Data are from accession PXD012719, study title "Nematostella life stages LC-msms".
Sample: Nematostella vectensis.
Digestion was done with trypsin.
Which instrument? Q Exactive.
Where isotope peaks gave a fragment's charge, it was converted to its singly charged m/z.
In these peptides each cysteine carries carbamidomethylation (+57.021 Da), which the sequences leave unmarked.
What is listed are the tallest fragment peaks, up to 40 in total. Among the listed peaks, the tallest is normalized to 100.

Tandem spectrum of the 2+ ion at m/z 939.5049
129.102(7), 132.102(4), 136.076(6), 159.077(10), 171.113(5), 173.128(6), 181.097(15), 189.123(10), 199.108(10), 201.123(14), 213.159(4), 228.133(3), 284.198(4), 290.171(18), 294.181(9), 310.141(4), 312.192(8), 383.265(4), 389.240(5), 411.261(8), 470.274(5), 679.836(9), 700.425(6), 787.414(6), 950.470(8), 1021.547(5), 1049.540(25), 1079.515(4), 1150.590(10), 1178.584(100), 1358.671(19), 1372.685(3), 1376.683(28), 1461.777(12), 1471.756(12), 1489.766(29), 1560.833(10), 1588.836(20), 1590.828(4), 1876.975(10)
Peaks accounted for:
| m/z | ion |
|---|---|
| 132.10 | y1 +L |
| 189.12 | y2 +G |
| 290.17 | y3 +T |
| 389.24 | y4 +V |
| 700.43 | y7 +PTI |
| 470.27 | b4 |
| 787.41 | b7 +PGY |
| 950.47 | b8 +Y |
| 1049.54 | b9 +V |
| 1178.58 | b10 +E |
| 1376.68 | b12 +PT |
| 1489.77 | b13 +I |
| 1588.84 | b14 +V |
| 171.11 | y2-18 |
| 1358.67 | b12-18 |
| 679.84 | b12-18^2+ |
| 1471.76 | b13-18 |
| 1021.55 | a9 |
| 1150.59 | a10 |
| 1461.78 | a13 |
| 1560.83 | a14 |
| 159.08 | int TG |
| 173.13 | int VT-28 |
| 181.10 | int PT-18 |
| 199.11 | int PT |
| 201.12 | int VT |
| 213.16 | int IV |
| 294.18 | int PTI-18 |
| 312.19 | int PTI |
| 411.26 | int PTIV |
| 136.08 | immonium Y |
Best candidate: VVDRPGYYVEPTIVTGL, probability 0.99
Elemental formula: C87H136N20O26; Theoretical neutral mass: 1876.9935 Da; Precursor mass error: +0.9 ppm; Intensity explained: 91%; Cleavages seen: 10 of 16; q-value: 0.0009; Observed mass: 1876.995 Da